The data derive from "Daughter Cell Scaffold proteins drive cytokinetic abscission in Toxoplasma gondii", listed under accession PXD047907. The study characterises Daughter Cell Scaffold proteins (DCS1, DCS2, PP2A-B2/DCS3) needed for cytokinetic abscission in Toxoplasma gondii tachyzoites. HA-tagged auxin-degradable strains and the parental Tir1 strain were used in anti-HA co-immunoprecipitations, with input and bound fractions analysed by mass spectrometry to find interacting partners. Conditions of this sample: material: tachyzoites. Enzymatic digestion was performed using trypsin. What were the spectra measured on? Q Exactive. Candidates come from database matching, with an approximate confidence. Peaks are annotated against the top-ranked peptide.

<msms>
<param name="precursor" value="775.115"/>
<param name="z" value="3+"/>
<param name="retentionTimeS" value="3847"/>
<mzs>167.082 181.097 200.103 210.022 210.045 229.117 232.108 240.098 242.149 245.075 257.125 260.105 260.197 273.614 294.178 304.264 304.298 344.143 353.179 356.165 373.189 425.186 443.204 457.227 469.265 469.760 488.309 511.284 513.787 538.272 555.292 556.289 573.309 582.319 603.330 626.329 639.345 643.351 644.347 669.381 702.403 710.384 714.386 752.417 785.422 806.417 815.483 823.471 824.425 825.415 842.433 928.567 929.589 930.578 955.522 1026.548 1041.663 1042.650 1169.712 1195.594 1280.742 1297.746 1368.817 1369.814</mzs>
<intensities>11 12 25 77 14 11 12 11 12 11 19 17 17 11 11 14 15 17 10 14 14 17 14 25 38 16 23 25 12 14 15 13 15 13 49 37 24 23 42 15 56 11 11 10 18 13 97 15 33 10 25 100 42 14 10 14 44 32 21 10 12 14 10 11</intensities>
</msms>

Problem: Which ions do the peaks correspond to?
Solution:
260.20 y2
488.31 y4
603.33 y5
702.40 y6
815.48 y7
928.57 y8
1041.66 y9
1169.71 y10
1368.82 y12
260.11 b2
373.19 b3
573.31 b5
644.35 b6
842.43 b8
955.52 b9
1026.55 b10
1280.74 y11-NH3
356.17 b3-NH3
443.20 b4-NH3
555.29 b5-H2O
556.29 b5-NH3
626.33 b6-H2O
824.43 b8-H2O
825.42 b8-NH3
232.11 a2
200.10 internal AQ
229.12 internal EV
242.15 internal QL
245.08 internal DE
257.13 internal QQ
344.14 internal VDE
457.23 internal LVDE
511.28 internal PTLAQ
639.35 internal PTLAQQ
1369.81 y12 iso1

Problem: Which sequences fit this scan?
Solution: QMLSIAPTLAQQLLLVDEVLK
Conf.: near certain, 99%

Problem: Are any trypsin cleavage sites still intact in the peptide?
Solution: The peptide contains none.